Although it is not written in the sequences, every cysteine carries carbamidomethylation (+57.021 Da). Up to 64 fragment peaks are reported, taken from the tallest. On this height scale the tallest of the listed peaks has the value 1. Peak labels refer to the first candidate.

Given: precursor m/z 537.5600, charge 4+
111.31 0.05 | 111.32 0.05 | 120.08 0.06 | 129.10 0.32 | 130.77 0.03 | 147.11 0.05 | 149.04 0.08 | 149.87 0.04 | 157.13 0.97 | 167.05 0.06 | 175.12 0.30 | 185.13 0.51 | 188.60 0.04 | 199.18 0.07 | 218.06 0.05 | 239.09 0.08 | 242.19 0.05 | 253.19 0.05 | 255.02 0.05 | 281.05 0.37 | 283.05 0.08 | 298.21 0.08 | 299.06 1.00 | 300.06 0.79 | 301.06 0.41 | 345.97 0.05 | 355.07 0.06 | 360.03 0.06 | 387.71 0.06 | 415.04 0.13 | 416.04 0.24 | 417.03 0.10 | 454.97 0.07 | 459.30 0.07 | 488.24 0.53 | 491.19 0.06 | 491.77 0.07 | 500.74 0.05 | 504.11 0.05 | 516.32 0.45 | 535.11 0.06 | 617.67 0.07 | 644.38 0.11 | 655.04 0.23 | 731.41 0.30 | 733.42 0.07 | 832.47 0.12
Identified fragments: 157.13 [a2], 185.13 [b2], 516.32 [y5], 175.12 [y1], 731.41 [y7], 655.04 [y19³⁺], 832.47 [y8], 644.38 [y6], 298.21 [b3], 459.30 [y4]
Call: ALLALKKQSSSSTTSQGGVKR
Estimated probability: 0.90
Next best: none
Error: +1.8 ppm | Bonds covered: 8 of 20 | From protein: Negative elongation factor E (NELFE, P18615) | Location: 28-48 | Precursor neutral mass: 2146.211 Da | Residues whose order the peaks leave open: A1-L2, A4-T13, G18-K20

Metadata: Organism(s): Homo sapiens. The proteins were cleaved with trypsin. The spectra were recorded with HCD fragmentation.